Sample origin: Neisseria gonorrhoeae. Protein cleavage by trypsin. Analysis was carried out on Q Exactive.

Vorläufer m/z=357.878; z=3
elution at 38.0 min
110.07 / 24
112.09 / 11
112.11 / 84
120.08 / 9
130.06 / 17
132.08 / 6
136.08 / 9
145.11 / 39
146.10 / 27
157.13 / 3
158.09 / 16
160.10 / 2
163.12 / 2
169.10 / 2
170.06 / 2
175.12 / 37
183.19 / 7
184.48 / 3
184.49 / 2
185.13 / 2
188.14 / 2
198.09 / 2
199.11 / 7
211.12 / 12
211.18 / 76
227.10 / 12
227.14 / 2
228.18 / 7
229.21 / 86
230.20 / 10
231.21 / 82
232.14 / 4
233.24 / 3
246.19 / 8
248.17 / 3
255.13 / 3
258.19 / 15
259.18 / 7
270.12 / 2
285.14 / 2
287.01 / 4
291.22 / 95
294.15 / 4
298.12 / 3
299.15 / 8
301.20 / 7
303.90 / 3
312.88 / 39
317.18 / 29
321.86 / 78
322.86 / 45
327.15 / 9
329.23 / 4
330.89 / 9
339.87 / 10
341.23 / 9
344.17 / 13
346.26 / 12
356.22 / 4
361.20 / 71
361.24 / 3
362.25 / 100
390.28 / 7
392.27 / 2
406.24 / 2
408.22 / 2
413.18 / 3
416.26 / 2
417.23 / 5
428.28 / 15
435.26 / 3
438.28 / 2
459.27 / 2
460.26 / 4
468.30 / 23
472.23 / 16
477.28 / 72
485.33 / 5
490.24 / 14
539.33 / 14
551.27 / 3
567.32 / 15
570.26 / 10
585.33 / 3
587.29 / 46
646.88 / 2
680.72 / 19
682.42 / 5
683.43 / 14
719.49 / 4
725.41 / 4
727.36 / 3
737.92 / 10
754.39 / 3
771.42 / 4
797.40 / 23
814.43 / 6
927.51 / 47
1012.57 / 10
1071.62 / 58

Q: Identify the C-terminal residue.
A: Arginine, symbol R.

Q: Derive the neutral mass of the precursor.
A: By the relation M = (m/z − 1.00728) × 3, M is 1070.612 Da.

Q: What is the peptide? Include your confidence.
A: (+144.10)-LARPEWR, confident

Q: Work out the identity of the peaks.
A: {"imm. R-NH3": 112.09, "tag ion": 145.11, "y1-NH3": 158.09, "y1": 175.12, "a1": 230.20, "b1": 258.19, "y4-H2O++": 285.14, "y4++": 294.15, "b2": 329.23, "y2-NH3": 344.17, "b5++": 356.22, "y2": 361.20, "b3-NH3": 468.30, "y3-H2O": 472.23, "b3": 485.33, "y3": 490.24, "y4-NH3": 570.26, "y4": 587.29, "y6-NH3": 797.40, "y6": 814.43, "precursor": 1071.62}

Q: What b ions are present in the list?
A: b1, b2, b3 and b5.

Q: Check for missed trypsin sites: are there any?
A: No missed cleavages.

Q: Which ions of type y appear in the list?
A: y1, y2, y3, y4 and y6.